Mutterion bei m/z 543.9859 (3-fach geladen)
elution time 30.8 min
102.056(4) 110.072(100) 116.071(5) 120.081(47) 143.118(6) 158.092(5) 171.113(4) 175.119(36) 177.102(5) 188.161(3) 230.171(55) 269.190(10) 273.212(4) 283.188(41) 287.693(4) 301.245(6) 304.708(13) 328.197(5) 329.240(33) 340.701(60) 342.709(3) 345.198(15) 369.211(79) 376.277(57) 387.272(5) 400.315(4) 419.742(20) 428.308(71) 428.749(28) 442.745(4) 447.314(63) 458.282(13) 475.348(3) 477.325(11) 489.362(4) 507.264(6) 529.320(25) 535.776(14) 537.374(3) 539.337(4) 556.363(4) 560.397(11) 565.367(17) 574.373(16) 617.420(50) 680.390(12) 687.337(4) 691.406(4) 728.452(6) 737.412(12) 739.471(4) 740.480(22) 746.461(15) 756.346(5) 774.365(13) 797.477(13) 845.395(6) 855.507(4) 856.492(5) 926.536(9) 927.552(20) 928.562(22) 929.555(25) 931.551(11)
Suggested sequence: (+229.16)-VVHDGFEGLAK(+229.16) - 99%
PTMs: a TMT 6/10/11-plex tag on the N-terminus and a TMT 6/10/11-plex tag on K11
Chemical formula: C69[13C]8H122N16[15N]2O20
Theoretical neutral mass: 1628.9292 Da
Intensity explained: 66%
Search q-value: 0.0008
Termini: one end was not made by the enzyme
Fragment annotation:
102.056(4)[Imm-E] 110.072(100)[Imm-H] 116.071(5)[none] 120.081(47)[Imm-F] 143.118(6)[internal GL-CO] 158.092(5)[none] 171.113(4)[internal GL] 175.119(36)[none] 177.102(5)[none] 188.161(3)[none] 230.171(55)[cleaved tag] 269.190(10)[none] 273.212(4)[none] 283.188(41)[b3^2+] 287.693(4)[none] 301.245(6)[a1] 304.708(13)[none] 328.197(5)[none] 329.240(33)[b1] 340.701(60)[b4^2+] 342.709(3)[none] 345.198(15)[none] 369.211(79)[b5^2+] 376.277(57)[y1] 387.272(5)[none] 400.315(4)[a2] 419.742(20)[none] 428.308(71)[b2] 428.749(28)[none] 442.745(4)[b6^2+] 447.314(63)[y2] 458.282(13)[none] 475.348(3)[none] 477.325(11)[none] 489.362(4)[none] 507.264(6)[b7^2+] 529.320(25)[none] 535.776(14)[b8^2+] 537.374(3)[a3] 539.337(4)[none] 556.363(4)[none] 560.397(11)[y3] 565.367(17)[b3] 574.373(16)[none] 617.420(50)[y4] 680.390(12)[b4] 687.337(4)[none] 691.406(4)[none] 728.452(6)[y5-H2O] 737.412(12)[b5] 739.471(4)[none] 740.480(22)[none] 746.461(15)[y5] 756.346(5)[none] 774.365(13)[none] 797.477(13)[none] 845.395(6)[none] 855.507(4)[none] 856.492(5)[none] 926.536(9)[none] 927.552(20)[none] 928.562(22)[none] 929.555(25)[none] 931.551(11)[none]

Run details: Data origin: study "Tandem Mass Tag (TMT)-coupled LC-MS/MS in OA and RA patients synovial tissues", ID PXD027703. Source organism: Homo sapiens. Experimental condition: run type: fraction series; material: synovial tissue; mixed groups: rheumatoid arthritis pools and osteoarthritis pools; extract: high pH reversed-phase peptide fraction. Proteolysis was carried out with trypsin. MS instrument: Q Exactive | fragmentation: HCD.